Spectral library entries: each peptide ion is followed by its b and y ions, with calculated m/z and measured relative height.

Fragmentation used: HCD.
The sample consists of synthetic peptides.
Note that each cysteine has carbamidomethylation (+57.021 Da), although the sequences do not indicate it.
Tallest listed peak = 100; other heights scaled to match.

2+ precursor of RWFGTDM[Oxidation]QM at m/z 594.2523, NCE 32
150.058 15 y1
278.117 5 y2
343.188 13 b2
490.256 21 b3
547.278 12 b4
648.325 19 b5
763.352 100 b6
910.388 20 b7
1038.446 10 b8

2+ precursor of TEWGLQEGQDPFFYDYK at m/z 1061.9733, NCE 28
147.113 8 y1
231.098 20 b2
310.176 46 y2
417.177 10 b3
425.203 34 y3
474.198 37 b4
587.282 11 b5
588.266 46 y4
715.341 6 b6
735.335 23 y5
844.384 20 b7
946.928 30 y15++
979.456 100 y7
1094.483 36 y8
1279.563 53 y10
1408.606 27 y11

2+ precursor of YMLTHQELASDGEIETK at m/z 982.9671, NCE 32
147.113 36 y1
248.160 100 y2
295.111 61 b2
377.203 36 y3
408.195 11 b3
490.287 33 y4
509.243 6 b4
646.302 19 b5
673.806 6 b12++
676.351 61 y6
728.849 56 y13++
738.327 8 b13++
774.360 31 b6
779.373 31 y14++
791.378 14 y7
835.915 25 y15++
878.410 39 y8
901.435 14 y16++
903.403 42 b7
949.447 36 y9
1016.487 39 b8
1062.531 44 y10
1087.524 42 b9
1174.556 8 b10
1191.574 50 y11
1289.583 22 b11
1319.633 36 y12
1346.604 8 b12
1456.691 31 y13
1475.647 42 b13
1557.739 14 y14
1588.731 14 b14
1717.774 11 b15

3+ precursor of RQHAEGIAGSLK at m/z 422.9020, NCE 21
147.113 2 y1
211.617 4 b3++
247.135 5 b4++
311.656 9 b5++
340.167 4 b6++
396.709 3 b7++
404.250 2 y4
422.226 10 b3
423.240 100 y9++
432.228 2 b8++
460.738 1 b9++
475.287 7 y5
504.254 2 b10++
645.393 8 y7
679.327 2 b6
774.436 5 y8
845.473 1 y9

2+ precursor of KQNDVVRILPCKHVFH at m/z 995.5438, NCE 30
156.077 24 y1
303.145 41 y2
402.214 18 y3
486.231 6 b4
539.273 18 y4
794.941 12 b13++
840.469 6 b7
844.475 88 b14++
918.009 100 b15++
924.451 29 y7
931.496 6 y15++
1066.637 35 b9
1451.815 12 b12

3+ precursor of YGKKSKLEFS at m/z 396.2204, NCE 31
106.050 100 y1
221.092 10 b2
253.118 15 y2
346.708 6 b6++
349.187 3 b3
403.250 10 b7++
419.737 2 y7++
467.771 42 b8++
477.282 6 b4
512.295 15 y9++
541.306 24 b9++
564.314 5 b5
692.409 5 b6
710.372 3 y6
805.493 5 b7
838.467 5 y7
934.536 5 b8

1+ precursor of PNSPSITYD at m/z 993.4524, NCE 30
212.103 37 b2
297.108 7 y2
299.135 100 b3
396.188 8 b4
483.220 40 b5
596.304 31 b6
695.325 70 y6
697.352 19 b7
782.357 20 y7
860.415 9 b8

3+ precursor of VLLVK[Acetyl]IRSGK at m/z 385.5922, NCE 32
147.113 3 y1
213.160 23 b2
291.166 4 y3
365.732 28 y6++
415.266 41 y7++
447.267 12 y4
471.808 25 y8++
528.350 5 y9++
560.352 43 y5
730.457 100 y6
829.525 46 y7
942.609 5 y8

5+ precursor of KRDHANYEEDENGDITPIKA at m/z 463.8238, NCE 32
214.647 32 y4++
218.150 71 y2
265.171 6 y5++
285.203 2 b2
304.667 3 b5++
331.234 12 y3
338.830 2 b8+++
361.688 14 b6++
400.230 9 b3
428.287 100 y4
443.220 38 b7++
464.759 2 y9++
507.741 44 b8++
520.222 3 b13+++
529.334 20 y5
537.289 5 b4
572.263 27 b9++
608.326 6 b5
629.776 46 b10++
639.294 29 y17+++
642.419 5 y6
694.297 20 b11++
722.369 9 b6
751.319 4 b12++
757.445 2 y7
779.829 6 b13++
814.467 4 y8
837.343 22 b14++
885.433 2 b7
1143.518 2 b9

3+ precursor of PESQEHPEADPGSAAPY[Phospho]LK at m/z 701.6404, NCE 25
147.113 4 y1
227.103 20 b2
260.197 1 y2
300.643 3 y4++
314.135 3 b3
336.162 2 y5++
354.651 3 b6++
415.196 1 y7++
442.193 2 b4
467.699 14 b8++
492.234 79 y9++
503.227 15 y3
549.747 4 y10++
560.731 100 b10++
571.236 5 b5
600.279 70 y4
609.257 4 b11++
637.768 13 b12++
671.316 29 y5
681.284 18 b13++
698.313 39 y13++
708.295 47 b6
716.802 17 b14++
742.354 17 y6
752.321 21 b15++
766.843 4 y14++
829.386 14 y7
831.364 2 y15++
886.407 15 y8
922.362 1 b17++
938.909 42 y17++
978.904 1 b18++
983.460 59 y9
1003.431 14 y18++
1005.427 5 b9
1098.487 5 y10
1120.454 46 b10
1169.524 5 y11
1395.619 4 y13